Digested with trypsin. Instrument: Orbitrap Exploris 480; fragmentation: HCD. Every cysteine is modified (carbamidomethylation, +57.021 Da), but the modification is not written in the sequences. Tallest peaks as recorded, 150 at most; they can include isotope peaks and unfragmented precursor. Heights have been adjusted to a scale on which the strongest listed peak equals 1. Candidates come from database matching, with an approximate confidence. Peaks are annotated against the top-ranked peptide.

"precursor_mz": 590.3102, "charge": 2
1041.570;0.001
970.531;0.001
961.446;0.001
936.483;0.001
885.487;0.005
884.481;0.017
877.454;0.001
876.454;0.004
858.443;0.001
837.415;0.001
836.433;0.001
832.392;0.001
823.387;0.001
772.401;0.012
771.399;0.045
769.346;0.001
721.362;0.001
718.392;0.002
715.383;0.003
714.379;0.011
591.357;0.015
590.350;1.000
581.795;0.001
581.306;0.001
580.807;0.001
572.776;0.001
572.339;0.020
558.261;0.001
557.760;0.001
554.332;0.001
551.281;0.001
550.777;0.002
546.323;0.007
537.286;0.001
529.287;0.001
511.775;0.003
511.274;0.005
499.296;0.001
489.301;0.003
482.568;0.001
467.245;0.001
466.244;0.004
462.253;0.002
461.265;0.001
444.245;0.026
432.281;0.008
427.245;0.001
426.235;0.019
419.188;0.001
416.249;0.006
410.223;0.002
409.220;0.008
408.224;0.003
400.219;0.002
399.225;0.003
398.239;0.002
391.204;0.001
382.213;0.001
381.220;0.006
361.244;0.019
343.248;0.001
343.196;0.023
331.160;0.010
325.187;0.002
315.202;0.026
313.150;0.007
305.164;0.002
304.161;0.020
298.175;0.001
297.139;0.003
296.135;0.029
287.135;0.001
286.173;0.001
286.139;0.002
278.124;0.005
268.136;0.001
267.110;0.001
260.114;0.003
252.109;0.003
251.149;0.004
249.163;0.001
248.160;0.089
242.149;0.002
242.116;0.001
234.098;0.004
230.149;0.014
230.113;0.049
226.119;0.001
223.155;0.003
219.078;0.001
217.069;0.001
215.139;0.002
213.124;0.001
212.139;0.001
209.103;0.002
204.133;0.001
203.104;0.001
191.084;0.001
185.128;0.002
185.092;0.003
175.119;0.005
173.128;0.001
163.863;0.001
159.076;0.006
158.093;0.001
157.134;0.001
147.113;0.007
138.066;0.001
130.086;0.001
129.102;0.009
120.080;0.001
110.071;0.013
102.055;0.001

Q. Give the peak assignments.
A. 175.119 [y1+]; 304.161 [y2+]; 419.188 [y3+]; 714.379 [y6+]; 771.399 [y7+]; 884.481 [y8+]; 511.274 [y9++]; 159.076 [b2+]; 296.135 [b3+]; 409.220 [b4+]; 466.244 [b5+]; 381.220 [b8++]; 876.454 [b9+]; 158.093 [y1-NH3+]; 287.135 [y2-NH3+]; 278.124 [b3-H2O+]; 391.204 [b4-H2O+]; 858.443 [b9-H2O+]; 581.306 [prec-H2O++]; 581.795 [prec-NH3++]; 102.055 [E immonium]; 110.071 [H immonium]; 297.139 [b3+ 13C]; 305.164 [y2+ 13C]; 410.223 [b4+ 13C]; 467.245 [b5+ 13C]; 511.775 [y9++ 13C]; 715.383 [y6+ 13C]; 772.401 [y7+ 13C]; 877.454 [b9+ 13C]; 885.487 [y8+ 13C]

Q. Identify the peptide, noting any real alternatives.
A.
* GTHIGPVVDER | 99%

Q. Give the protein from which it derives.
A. Aldehyde dehydrogenase (RL3613, Q1MD75, Rhizobium johnstonii), residues 316 to 326 (other genes whose proteins hold it: 18).

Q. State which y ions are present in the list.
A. y1, y2, y3, y6, y7, y8 and y9.

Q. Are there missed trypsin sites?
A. None were missed.

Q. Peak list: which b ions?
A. b2, b3, b4, b5, b8 and b9.